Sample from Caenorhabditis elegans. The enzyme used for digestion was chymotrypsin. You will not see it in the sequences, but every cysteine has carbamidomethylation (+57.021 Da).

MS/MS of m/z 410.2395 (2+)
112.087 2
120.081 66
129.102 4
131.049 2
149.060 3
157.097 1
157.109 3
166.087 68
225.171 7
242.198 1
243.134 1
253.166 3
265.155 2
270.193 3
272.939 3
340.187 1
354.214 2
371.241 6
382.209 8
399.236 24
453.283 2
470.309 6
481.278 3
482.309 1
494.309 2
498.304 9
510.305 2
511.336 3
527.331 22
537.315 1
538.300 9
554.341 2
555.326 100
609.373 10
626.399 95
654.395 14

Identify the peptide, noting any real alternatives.
RLEVGVF (confidence 99%)

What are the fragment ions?
y1 +F	166.087
y2 +V	265.155
b2 +RL	270.193
b3 +E	399.236
b4 +V	498.304
b5 +G	555.326
b6 +V	654.395
b2-NH3	253.166
b3-NH3	382.209
b4-NH3	481.278
b5-H2O	537.315
b5-NH3	538.300
a2	242.198
a3	371.241
a4	470.309
a5	527.331
a6	626.399
internal VG-CO	129.102
internal VG	157.097
internal LE	243.134
immonium R-NH3	112.087
immonium F	120.081

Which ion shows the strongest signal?
m/z 555.326 = b5; the first 5 residues (RLEVG), charge 1+.

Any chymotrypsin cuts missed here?
Yes; the enzyme missed 1, after L2.

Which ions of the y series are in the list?
y1 and y2.